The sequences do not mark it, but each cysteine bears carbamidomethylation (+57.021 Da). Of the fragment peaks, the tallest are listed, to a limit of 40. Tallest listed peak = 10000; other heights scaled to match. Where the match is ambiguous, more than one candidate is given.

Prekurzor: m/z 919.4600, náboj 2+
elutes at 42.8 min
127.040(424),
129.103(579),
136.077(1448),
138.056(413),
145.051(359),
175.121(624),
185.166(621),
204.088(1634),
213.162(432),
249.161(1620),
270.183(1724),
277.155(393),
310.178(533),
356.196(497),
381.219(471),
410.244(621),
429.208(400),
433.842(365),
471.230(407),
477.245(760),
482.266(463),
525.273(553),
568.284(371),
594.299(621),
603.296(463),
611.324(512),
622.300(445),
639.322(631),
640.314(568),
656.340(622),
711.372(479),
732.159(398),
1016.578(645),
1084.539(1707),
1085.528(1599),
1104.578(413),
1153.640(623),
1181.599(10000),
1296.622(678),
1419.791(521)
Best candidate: VLGANSNPPEFTQTAYK as its M+1 isotope, probability 0.50; alternatively VLGANSN[+0.9840]PPEFTQTAYK, probability 0.35; alternatively something else, probability 0.15
Protein: Protocadherin Fat 1 (FAT1, Q14517) | Protein positions: 453-469 | Precursor neutral mass: 1836.905 Da (M+1 peak)
What each peak is (top candidate):
1181.599,y_10
270.183,b_3
1084.539,y_9
136.077,imm. Y
639.322,b_7-NH3
656.340,b_7
185.166,a_2
129.103,y_1-H2O
525.273,b_6-NH3
310.178,y_2
356.196,internal LGAN
711.372,y_6
381.219,y_3
482.266,y_4
213.162,b_2
471.230,internal PPEF

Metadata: This sample is of Homo sapiens origin. Enzymatic digestion was performed using trypsin. The method of fragmentation was HCD.